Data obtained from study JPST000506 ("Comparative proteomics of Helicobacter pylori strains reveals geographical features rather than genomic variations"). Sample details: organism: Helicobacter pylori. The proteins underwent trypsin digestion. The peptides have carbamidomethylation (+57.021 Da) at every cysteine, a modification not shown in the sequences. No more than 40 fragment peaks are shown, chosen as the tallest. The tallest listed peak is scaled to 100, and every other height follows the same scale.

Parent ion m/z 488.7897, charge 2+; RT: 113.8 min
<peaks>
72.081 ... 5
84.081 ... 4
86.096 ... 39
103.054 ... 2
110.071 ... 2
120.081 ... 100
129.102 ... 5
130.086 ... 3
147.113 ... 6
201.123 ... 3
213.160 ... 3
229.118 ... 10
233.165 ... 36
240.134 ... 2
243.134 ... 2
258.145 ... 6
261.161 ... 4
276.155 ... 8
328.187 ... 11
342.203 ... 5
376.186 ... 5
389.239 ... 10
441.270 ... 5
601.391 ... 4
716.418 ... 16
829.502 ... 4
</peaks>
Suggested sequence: FLDLVLEK
Confidence: 0.99
Could also be: none found
Modifications: none
Chemical formula: C47H77N9O13
Monoisotopic mass: 975.5641 Da
Precursor error: +0.8 ppm
Protein: Ribulose-phosphate 3-epimerase (rpe, P56188)
Protein's organism: Helicobacter pylori
Neutral mass: 975.565 Da
Order not fixed by the main ion series: L4-V5
Peak identities: imm V (72.081); imm K-NH3 (84.081); imm L/I (86.096); imm F (120.081); y1-H2O (129.102); y1-NH3 (130.086); y1 (147.113); internal LD-CO (201.123); internal LV (213.160); internal LD (229.118); a2 (233.165); internal LE (243.134); y2-H2O (258.145); b2 (261.161); y2 (276.155); internal DLV (328.187); internal LDL (342.203); b3 (376.186); y3 (389.239); internal LDLV (441.270); y5 (601.391); y6 (716.418); y7 (829.502)